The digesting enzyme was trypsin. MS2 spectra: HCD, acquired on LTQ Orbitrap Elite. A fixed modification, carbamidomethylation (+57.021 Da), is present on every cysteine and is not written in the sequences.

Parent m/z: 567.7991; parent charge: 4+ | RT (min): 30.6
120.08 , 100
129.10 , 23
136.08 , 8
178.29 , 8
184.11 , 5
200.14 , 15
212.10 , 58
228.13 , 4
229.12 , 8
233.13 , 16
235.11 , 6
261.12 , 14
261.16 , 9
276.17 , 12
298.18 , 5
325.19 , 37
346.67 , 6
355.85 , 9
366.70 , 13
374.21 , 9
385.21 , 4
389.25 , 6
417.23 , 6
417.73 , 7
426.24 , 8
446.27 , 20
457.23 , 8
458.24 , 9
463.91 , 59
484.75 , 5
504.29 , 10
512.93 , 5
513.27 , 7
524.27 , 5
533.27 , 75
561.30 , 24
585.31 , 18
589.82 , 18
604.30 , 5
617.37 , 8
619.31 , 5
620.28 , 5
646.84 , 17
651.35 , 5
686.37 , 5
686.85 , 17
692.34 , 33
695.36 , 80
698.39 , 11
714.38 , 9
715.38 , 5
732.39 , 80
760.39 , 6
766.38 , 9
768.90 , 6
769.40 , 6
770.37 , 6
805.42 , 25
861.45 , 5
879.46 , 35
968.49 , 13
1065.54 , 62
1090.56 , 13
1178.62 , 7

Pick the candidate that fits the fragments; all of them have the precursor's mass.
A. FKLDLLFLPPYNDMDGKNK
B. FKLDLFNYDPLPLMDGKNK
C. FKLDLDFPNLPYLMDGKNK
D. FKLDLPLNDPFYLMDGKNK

Which one? C, FKLDLDFPNLPYLMDGKNK.

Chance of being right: 99%
Labelled peaks:
- y2, 261.16
- y4, 446.27
- y5, 561.30
- y6, 692.34
- y6 2+, 346.67
- y7, 805.42
- y8, 968.49
- y8 2+, 484.75
- y9, 1065.54
- y9 2+, 533.27
- y9 3+, 355.85
- y10, 1178.62
- y10 2+, 589.82
- y11 2+, 646.84
- y12 2+, 695.36
- y12 3+, 463.91
- y13 2+, 768.90
- y13 3+, 512.93
- b2, 276.17
- b3, 389.25
- b4, 504.29
- b5, 617.37
- b6, 732.39
- b6 2+, 366.70
- b7, 879.46
- b9, 1090.56
- y1-H2O, 129.10
- y9-H2O 2+, 524.27
- y12-NH3 2+, 686.85
- y13-NH3 2+, 760.39
- b6-H2O, 714.38
- b7-H2O, 861.45
- PN-CO internal, 184.11
- NL-CO internal, 200.14
- PN internal, 212.10
- NL internal, 228.13
- LD internal, 229.12
- PY-CO internal, 233.13
- PY internal, 261.12
- PNL internal, 325.19
- LPY internal, 374.21
- LDLD internal, 457.23
- PNLPYL internal, 698.39
- immonium F, 120.08
- immonium Y, 136.08
- y13 3+ iso1, 513.27
- y13 2+ iso1, 769.40